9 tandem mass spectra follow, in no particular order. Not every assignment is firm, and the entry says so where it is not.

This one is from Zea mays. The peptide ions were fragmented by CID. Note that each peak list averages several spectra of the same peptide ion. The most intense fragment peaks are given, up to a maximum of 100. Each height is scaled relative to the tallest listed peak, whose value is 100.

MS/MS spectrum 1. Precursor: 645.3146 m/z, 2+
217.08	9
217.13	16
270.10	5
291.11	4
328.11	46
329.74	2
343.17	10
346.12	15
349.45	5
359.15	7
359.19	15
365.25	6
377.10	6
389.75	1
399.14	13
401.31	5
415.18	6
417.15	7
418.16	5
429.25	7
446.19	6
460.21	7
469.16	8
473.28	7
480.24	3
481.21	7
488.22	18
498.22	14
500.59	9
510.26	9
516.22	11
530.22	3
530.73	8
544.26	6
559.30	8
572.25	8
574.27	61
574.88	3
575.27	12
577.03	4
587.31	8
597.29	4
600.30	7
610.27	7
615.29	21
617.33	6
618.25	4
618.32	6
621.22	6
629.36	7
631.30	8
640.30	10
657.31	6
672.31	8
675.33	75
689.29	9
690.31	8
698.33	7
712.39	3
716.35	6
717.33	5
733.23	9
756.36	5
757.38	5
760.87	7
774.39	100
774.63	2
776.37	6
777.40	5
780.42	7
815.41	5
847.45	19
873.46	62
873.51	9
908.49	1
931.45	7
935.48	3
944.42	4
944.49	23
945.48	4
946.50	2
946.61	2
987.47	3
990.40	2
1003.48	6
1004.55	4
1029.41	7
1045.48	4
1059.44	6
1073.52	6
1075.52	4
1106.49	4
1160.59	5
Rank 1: ESEAVVTPQDSK
How sure: secure, 99%
Lower-ranked matches: nothing close
Molecular formula: C53H88N14O23 | Calculated mass: 1288.6147 Da | Explained intensity: 56% | Bond coverage: 7 of 11 | Order not fixed by the main ion series: P8-K12
Annotated peaks:
m/z 217.08: b2
m/z 328.11: b3-H2O
m/z 346.12: b3
m/z 399.14: b4-H2O
m/z 417.15: b4
m/z 460.21: y4-NH3
m/z 488.22: a5
m/z 498.22: b5-H2O
m/z 516.22: b5
m/z 572.25: y11-NH3^2
m/z 574.27: y5
m/z 597.29: b6-H2O
m/z 615.29: b6
m/z 657.31: y6-H2O
m/z 675.33: y6
m/z 698.33: b7-H2O
m/z 716.35: b7
m/z 756.36: y7-H2O
m/z 757.38: y7-NH3
m/z 774.39: y7
m/z 873.46: y8
m/z 944.49: y9
m/z 945.48: y9 isotope
m/z 946.50: y9 2nd isotope
m/z 1073.52: y10
m/z 1160.59: y11

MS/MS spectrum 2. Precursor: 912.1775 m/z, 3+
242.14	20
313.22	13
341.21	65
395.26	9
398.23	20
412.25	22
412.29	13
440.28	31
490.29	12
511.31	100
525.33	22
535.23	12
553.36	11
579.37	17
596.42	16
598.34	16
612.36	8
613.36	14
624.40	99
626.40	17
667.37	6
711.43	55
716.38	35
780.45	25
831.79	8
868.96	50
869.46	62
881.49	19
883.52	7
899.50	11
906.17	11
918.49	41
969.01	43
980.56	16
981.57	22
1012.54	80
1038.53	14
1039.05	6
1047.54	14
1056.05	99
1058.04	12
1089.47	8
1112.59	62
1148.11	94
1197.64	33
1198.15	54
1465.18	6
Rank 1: GALVVALSSTVPYTALRPDVYAPFVK
How sure: probable, 90%
Lower-ranked matches: nothing close
Molecular formula: C129H204N30O35 | Calculated mass: 2733.5105 Da | Explained intensity: 79% | Bond coverage: 10 of 25 | Order not fixed by the main ion series: G1-L3, P12-A22, P23-K26
Annotated peaks:
m/z 242.14: b3
m/z 313.22: a4
m/z 341.21: b4
m/z 412.29: a5
m/z 440.28: b5
m/z 490.29: y4
m/z 511.31: b6
m/z 624.40: b7
m/z 711.43: b8
m/z 780.45: b9-H2O
m/z 831.79: y23^3
m/z 868.96: y15^2
m/z 869.46: y15^2 isotope
m/z 881.49: b10-H2O
m/z 899.50: b10
m/z 906.17: precursor-H2O^3
m/z 918.49: y16^2
m/z 969.01: y17^2
m/z 980.56: b11-H2O
m/z 1012.54: y18^2
m/z 1047.54: y19-NH3^2
m/z 1056.05: y19^2
m/z 1112.59: y20^2
m/z 1148.11: y21^2
m/z 1197.64: y22^2
m/z 1198.15: y22^2 isotope

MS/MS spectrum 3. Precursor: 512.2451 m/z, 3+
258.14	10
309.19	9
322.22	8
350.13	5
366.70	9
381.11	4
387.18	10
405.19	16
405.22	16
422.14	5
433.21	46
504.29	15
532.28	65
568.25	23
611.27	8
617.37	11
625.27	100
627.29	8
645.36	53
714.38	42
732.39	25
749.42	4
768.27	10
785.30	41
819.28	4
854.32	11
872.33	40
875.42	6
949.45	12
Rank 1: EAIHVISC(+57.02)GYEEK
How sure: secure, 99%
Lower-ranked matches: nothing close
Molecular formula: C66H103N17O23S | Calculated mass: 1533.7133 Da | Explained intensity: 80% | Bond coverage: 6 of 12 | Order not fixed by the main ion series: E1-I3, H4-I6, E11-K13
Annotated peaks:
m/z 258.14: y2-H2O
m/z 350.13: int GYE
m/z 366.70: b7-H2O^2
m/z 381.11: int C(+57.02)GY
m/z 387.18: y3-H2O
m/z 405.19: y3
m/z 422.14: int YEE
m/z 433.21: b4-H2O
m/z 532.28: b5-H2O
m/z 568.25: y4
m/z 611.27: y10^2
m/z 625.27: y5
m/z 645.36: b6-H2O
m/z 732.39: b7-H2O
m/z 768.27: y6-NH3
m/z 785.30: y6
m/z 854.32: y7-H2O
m/z 872.33: y7
m/z 949.45: b9-H2O

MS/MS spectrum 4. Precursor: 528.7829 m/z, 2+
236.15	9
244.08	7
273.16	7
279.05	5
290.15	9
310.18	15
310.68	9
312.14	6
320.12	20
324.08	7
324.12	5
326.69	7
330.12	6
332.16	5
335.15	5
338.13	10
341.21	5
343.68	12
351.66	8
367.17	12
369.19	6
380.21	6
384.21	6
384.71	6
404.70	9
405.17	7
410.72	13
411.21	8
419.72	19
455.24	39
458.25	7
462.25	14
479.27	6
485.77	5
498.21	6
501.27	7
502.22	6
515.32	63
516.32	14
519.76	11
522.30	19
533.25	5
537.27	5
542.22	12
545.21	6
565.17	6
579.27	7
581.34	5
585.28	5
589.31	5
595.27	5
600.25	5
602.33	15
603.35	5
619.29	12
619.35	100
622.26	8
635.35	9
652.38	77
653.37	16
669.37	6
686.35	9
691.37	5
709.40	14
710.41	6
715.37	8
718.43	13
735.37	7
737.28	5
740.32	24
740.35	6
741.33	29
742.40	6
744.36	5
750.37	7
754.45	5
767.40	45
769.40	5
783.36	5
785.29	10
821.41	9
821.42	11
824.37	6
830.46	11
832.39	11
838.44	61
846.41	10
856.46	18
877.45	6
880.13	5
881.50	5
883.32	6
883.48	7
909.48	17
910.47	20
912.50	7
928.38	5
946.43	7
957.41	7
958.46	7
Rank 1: FAADHGLAVR
How sure: secure, 99%
Lower-ranked matches: nothing close
Molecular formula: C47H73N15O13 | Calculated mass: 1055.5512 Da | Explained intensity: 40% | Bond coverage: 6 of 9 | Order not fixed by the main ion series: G6-A8, V9-R10
Annotated peaks:
m/z 290.15: b3
m/z 324.12: int ADH
m/z 326.69: y6^2
m/z 341.21: int GLAV
m/z 384.21: y7^2
m/z 405.17: b4
m/z 410.72: y8-H2O^2
m/z 411.21: y8-NH3^2
m/z 419.72: y8^2
m/z 455.24: y9^2
m/z 515.32: y5
m/z 516.32: y5 isotope
m/z 519.76: precursor-H2O^2
m/z 542.22: b5
m/z 635.35: y6-NH3
m/z 652.38: y6
m/z 653.37: y6 isotope
m/z 750.37: y7-NH3
m/z 767.40: y7
m/z 783.36: b8
m/z 821.42: y8-NH3
m/z 838.44: y8
m/z 909.48: y9
m/z 910.47: y9 isotope

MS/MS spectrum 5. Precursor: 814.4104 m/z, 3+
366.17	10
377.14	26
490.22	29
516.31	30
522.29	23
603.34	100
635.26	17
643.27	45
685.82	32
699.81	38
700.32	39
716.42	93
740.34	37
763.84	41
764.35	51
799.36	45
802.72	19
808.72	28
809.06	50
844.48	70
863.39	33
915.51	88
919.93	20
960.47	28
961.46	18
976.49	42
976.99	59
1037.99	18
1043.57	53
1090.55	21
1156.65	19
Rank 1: FNDLSTNHNNQLQAQISGLQAK
How sure: probable, 90%
Lower-ranked matches: nothing close
Molecular formula: C103H165N33O36 | Calculated mass: 2440.2095 Da | Explained intensity: 85% | Bond coverage: 10 of 21 | Order not fixed by the main ion series: F1-N2, S5-Q11, G18-K22
Annotated peaks:
m/z 377.14: b3
m/z 490.22: b4
m/z 516.31: y5
m/z 522.29: y10^2
m/z 603.34: y6
m/z 643.27: b11^2
m/z 699.81: b12^2
m/z 700.32: b12^2 isotope
m/z 716.42: y7
m/z 763.84: b13^2
m/z 764.35: b13^2 isotope
m/z 799.36: b14^2
m/z 808.72: precursor-NH3^3
m/z 809.06: precursor-NH3^3 isotope
m/z 844.48: y8
m/z 863.39: b15^2
m/z 915.51: y9
m/z 919.93: b16^2
m/z 976.49: y18^2
m/z 976.99: y18^2 isotope
m/z 1043.57: y10
m/z 1090.55: y20^2
m/z 1156.65: y11

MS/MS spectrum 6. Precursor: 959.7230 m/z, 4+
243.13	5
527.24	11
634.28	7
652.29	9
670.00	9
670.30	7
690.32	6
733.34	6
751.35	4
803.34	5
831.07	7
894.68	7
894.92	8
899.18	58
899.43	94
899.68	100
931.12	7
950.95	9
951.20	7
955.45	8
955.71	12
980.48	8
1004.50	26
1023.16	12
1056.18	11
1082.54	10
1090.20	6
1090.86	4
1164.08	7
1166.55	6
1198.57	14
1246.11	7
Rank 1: ELPDNTVEFSTLYYGVPGHLPKPDDEASESILFR
How sure: uncertain, 60%
Lower-ranked matches: nothing close
Annotated peaks:
m/z 243.13: b2
m/z 527.24: int PDNTV
m/z 652.29: b6-H2O
m/z 670.00: y18^3
m/z 670.30: b6
m/z 751.35: b7-H2O
m/z 899.18: y32^4
m/z 899.43: y32^4 isotope
m/z 899.68: y32^4 2nd isotope
m/z 931.12: y25^3
m/z 955.45: precursor-NH3^4
m/z 955.71: precursor-NH3^4 isotope
m/z 1004.50: y18^2
m/z 1023.16: y27^3
m/z 1056.18: y28^3
m/z 1082.54: y20^2
m/z 1164.08: y21^2
m/z 1166.55: y10
m/z 1198.57: y32^3

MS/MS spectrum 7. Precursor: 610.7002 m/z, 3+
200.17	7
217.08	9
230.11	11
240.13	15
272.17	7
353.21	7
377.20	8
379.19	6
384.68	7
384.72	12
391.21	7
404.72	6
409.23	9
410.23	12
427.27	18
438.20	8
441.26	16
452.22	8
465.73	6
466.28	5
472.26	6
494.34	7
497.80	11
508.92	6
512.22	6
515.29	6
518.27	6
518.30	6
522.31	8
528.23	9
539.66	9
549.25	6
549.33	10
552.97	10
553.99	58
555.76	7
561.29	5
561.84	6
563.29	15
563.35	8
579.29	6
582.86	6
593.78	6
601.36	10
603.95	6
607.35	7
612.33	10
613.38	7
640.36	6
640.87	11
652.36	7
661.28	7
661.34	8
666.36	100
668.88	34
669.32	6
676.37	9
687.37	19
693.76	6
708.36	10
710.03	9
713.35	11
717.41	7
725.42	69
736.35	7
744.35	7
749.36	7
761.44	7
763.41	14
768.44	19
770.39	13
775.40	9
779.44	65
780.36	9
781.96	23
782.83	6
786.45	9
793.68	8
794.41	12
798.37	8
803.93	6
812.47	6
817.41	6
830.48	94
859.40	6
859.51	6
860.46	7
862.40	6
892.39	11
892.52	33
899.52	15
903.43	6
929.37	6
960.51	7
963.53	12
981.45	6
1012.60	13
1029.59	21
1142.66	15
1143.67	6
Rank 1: GLPLLGHLHLLGSLPHR
How sure: secure, 99%
Lower-ranked matches: nothing close
Molecular formula: C85H140N26O19 | Calculated mass: 1829.0788 Da | Explained intensity: 45% | Bond coverage: 12 of 16 | Order not fixed by the main ion series: G1-L2, G12-S13, P15-R17
Annotated peaks:
m/z 391.21: y3-H2O
m/z 409.23: y3
m/z 515.29: y9^2
m/z 518.30: int PLLGH
m/z 522.31: y4
m/z 553.99: y15^3
m/z 582.86: b11^2
m/z 640.36: y11^2
m/z 666.36: y6
m/z 668.88: y12^2
m/z 725.42: y13^2
m/z 761.44: y7-H2O
m/z 779.44: y7
m/z 781.96: y14^2
m/z 830.48: y15^2
m/z 892.52: y8
m/z 1029.59: y9
m/z 1142.66: y10
m/z 1143.67: y10 isotope

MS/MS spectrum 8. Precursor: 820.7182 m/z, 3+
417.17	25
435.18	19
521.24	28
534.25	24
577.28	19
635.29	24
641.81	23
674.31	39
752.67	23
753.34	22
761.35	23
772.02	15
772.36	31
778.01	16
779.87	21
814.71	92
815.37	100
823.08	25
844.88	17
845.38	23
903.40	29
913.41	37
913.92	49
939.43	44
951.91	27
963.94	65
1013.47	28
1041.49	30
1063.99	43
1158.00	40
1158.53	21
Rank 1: GFETVTHMFEGAITHQDFAGHK
How sure: probable, 90%
Lower-ranked matches: nothing close
Molecular formula: C110H158N30O33S | Calculated mass: 2459.1328 Da | Explained intensity: 64% | Bond coverage: 10 of 21 | Order not fixed by the main ion series: G1-F2, F9-A12, I13-T14, H15-Q16, D17-K22
Annotated peaks:
m/z 417.17: b4-H2O
m/z 435.18: b4
m/z 534.25: b5
m/z 577.28: y10^2
m/z 635.29: b6
m/z 674.31: y6
m/z 752.67: y20^3
m/z 761.35: b14^2
m/z 772.36: b7
m/z 814.71: precursor-H2O^3
m/z 844.88: y15^2
m/z 845.38: y15^2 isotope
m/z 903.40: b8
m/z 913.41: y16^2
m/z 913.92: y16^2 isotope
m/z 939.43: y8
m/z 963.94: y17^2
m/z 1013.47: y18^2
m/z 1063.99: y19^2

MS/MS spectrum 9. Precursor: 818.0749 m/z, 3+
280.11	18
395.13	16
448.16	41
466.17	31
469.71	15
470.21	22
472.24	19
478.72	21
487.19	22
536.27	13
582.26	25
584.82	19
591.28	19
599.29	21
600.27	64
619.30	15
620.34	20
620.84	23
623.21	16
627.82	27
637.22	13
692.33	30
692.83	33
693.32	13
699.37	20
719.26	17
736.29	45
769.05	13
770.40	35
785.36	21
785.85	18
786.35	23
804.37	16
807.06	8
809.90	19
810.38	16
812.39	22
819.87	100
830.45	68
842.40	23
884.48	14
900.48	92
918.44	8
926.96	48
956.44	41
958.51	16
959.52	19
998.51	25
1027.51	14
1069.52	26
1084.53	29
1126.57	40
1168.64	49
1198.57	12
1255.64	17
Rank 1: FHDSLPSTAIEQGADLAVQSTHK
How sure: secure, 99%
Lower-ranked matches: nothing close
Molecular formula: C106H166N30O37 | Calculated mass: 2451.2030 Da | Explained intensity: 46% | Bond coverage: 15 of 22 | Order not fixed by the main ion series: D3-S4, P6-A9, S20-K23
Annotated peaks:
m/z 469.71: b9-H2O^2
m/z 472.24: y4
m/z 478.72: b9^2
m/z 487.19: b4
m/z 582.26: b5-H2O
m/z 599.29: int PSTAIE
m/z 600.27: b5
m/z 619.30: y12-NH3^2
m/z 627.82: y12^2
m/z 692.33: b13^2
m/z 692.83: b13^2 isotope
m/z 699.37: y6
m/z 769.05: y22^3
m/z 770.40: y7
m/z 785.36: b15^2
m/z 785.85: b15^2 isotope
m/z 786.35: b15^2 2nd isotope
m/z 812.39: precursor-NH3^3
m/z 918.44: b18-NH3^2
m/z 926.96: b18^2
m/z 956.44: b9
m/z 998.51: y9
m/z 1069.52: b10
m/z 1084.53: y21^2
m/z 1126.57: y11
m/z 1198.57: b11